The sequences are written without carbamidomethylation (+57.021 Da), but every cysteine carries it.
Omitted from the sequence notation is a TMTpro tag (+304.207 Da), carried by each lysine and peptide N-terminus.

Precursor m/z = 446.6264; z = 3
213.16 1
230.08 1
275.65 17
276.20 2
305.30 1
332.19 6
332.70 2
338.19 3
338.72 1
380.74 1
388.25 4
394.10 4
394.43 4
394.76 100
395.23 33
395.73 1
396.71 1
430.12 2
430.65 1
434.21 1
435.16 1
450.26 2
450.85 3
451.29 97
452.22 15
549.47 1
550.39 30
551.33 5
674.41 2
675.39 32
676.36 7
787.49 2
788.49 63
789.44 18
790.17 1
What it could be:
1. IGAELVK: 0.80
2. DLAALVK: 0.15
Another sequence also explains some of the peaks.
Peak labels for the leading candidate:
- y2^2+, 275.65
- y3^2+, 332.19
- b4^2+, 338.19
- b5^2+, 394.76
- y1, 451.29
- y1 13C, 452.22
- y2, 550.39
- y2 13C, 551.33
- b4, 675.39
- b4 13C, 676.36
- b5, 788.49
- b5 13C, 789.44

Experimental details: The sample material stems from Streptomyces formicae. The sample: material: whole-cell biomass; medium: SFM agar; time: 5 days growth. Cleaved with trypsin. Instrument used: Orbitrap Eclipse. Fragmentation used: CID. The fragment scans are low resolution (about ±0.5 m/z).